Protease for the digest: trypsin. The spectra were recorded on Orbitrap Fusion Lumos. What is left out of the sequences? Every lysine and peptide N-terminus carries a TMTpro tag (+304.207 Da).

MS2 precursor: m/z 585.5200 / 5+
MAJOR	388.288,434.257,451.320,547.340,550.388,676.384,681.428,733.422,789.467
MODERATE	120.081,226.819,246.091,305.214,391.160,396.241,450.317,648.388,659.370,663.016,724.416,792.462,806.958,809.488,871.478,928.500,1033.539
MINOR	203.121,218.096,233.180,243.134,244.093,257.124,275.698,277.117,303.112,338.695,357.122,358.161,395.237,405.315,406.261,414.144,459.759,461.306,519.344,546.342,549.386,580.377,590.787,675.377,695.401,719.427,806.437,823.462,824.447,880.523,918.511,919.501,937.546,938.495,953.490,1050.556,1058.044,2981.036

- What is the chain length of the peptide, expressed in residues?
  17 residues in total.

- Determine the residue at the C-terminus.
  K, that is, lysine.

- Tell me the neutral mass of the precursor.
  Evaluating 5 × (m/z − 1.00728) gives 2922.564 Da.

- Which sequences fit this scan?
  1) EIELEDKFENMGAQMVK, 99%

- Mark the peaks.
  451.320: y1, 550.388: y2, 275.698: y2++, 681.428: y3, 809.488: y4, 880.523: y5, 937.546: y6, 434.257: b1, 547.340: b2, 676.384: b3, 789.467: b4, 918.511: b5, 1033.539: b6, 733.422: b7++, 806.958: b8++, 871.478: b9++, 928.500: b10++, 1058.044: b13++, 792.462: y4-NH3, 724.416: b7-H2O++, 919.501: b10-H2O++, 406.261: a1, 519.344: a2, 648.388: a3, 218.096: NM-CO internal, 243.134: IE internal, 244.093: EN internal, 246.091: NM internal, 257.124: GAQ internal, 277.117: FE internal, 303.112: NMG internal, 358.161: LED internal, 391.160: FEN internal, 580.377: KF internal, 695.401: DKF internal, 823.462: KFEN internal, 824.447: EDKF internal, 120.081: immonium F, 305.214: intact tag

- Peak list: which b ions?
  b1, b2, b3, b4, b5, b6, b7, b8, b9, b10 and b13.

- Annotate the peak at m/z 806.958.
  The peak at m/z 806.958 comes from b8++, that is, the first 8 residues (EIELEDKF), charge 2+.

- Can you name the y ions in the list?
  y1, y2, y3, y4, y5 and y6.

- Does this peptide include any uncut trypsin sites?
  Cleavage was missed after K7, for a total of 1.